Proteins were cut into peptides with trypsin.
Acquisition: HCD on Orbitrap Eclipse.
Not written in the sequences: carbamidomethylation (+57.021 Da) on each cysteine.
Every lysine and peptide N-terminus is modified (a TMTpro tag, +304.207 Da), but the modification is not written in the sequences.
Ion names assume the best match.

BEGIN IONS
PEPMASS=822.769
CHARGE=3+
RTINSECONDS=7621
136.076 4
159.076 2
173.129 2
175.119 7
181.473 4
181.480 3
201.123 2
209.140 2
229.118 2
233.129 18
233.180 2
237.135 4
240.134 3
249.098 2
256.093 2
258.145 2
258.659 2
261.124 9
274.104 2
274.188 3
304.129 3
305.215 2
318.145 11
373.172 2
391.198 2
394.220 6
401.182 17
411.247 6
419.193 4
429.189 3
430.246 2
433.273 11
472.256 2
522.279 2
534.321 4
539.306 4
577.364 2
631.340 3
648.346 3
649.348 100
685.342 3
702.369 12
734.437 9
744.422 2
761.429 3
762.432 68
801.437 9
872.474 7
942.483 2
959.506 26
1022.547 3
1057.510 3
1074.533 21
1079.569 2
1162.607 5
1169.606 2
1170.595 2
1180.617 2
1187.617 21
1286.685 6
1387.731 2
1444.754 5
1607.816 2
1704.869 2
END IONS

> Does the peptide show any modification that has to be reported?
Negative.

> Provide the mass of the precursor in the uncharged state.
The m/z less the proton mass (1.00728), all multiplied by 3, is 2465.285 Da.

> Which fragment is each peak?
175.12 y1, 274.19 y2, 411.25 y3, 539.31 y4, 702.37 y5, 801.44 y6, 872.47 y7, 959.51 y8, 1074.53 y9, 1187.62 y10, 1286.69 y11, 1387.73 y12, 1444.75 y13, 1607.82 y14, 1704.87 y15, 433.27 b1, 534.32 b2, 649.35 b3, 762.43 b4, 1022.55 b6, 1079.57 b7, 1180.62 b8, 394.22 y3-NH3, 522.28 y4-NH3, 685.34 y5-NH3, 942.48 y8-NH3, 1057.51 y9-NH3, 1169.61 y10-H2O, 1170.60 y10-NH3, 631.34 b3-H2O, 744.42 b4-H2O, 1162.61 b8-H2O, 734.44 a4, 159.08 int. GT, 173.13 int. TV-CO, 201.12 int. TV, 209.14 int. HV-CO, 229.12 int. DI, 233.13 int. PY-CO, 237.14 int. HV, 240.13 int. GTV-H2O, 256.09 int. DSA-H2O, 258.15 int. GTV, 261.12 int. PY, 274.10 int. DSA, 318.15 int. PYG, 373.17 int. DSAV, 391.20 int. VYQ, 419.19 int. PYGT, 429.19 int. YQH, 136.08 immonium Y, 305.22 whole tag

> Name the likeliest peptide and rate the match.
- QTDIPYGTVLDSAVYQHVR, probability 99%

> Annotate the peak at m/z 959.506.
You are looking at y8 at m/z 959.506, which corresponds to the last 8 residues (SAVYQHVR), charge 1+.

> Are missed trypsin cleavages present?
Missed cleavages: none.

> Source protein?
Glutamate receptor ionotropic, delta-2 (Grid2, Q61625, Mus musculus), residues 674 to 692.

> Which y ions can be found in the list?
y1, y2, y3, y4, y5, y6, y7, y8, y9, y10, y11, y12, y13, y14 and y15.